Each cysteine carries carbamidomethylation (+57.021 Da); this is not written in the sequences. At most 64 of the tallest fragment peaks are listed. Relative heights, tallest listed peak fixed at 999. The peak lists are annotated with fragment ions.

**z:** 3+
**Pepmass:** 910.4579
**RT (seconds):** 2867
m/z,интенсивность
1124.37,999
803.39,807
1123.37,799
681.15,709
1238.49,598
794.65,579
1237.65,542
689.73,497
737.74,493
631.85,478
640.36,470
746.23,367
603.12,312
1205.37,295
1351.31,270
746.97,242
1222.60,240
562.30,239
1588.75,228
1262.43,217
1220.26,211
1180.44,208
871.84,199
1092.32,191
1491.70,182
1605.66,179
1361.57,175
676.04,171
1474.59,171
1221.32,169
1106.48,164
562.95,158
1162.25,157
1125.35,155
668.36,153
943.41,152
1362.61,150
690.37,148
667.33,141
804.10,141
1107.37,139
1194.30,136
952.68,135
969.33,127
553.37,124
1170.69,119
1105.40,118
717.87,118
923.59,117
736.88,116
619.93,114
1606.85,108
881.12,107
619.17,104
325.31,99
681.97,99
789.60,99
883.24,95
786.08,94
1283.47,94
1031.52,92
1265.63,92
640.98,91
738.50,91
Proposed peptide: not identified
Precursor neutral mass: 2728.352 Da

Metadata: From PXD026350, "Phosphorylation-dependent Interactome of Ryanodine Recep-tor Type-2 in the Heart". The origin of the sample is Mus musculus. Sample details: material: heart ventricle lysate. The sample was digested using trypsin. Instrument: LTQ Orbitrap Discovery (fragmentation by CID). Fragments were measured at unit resolution, so match them within 0.5 m/z.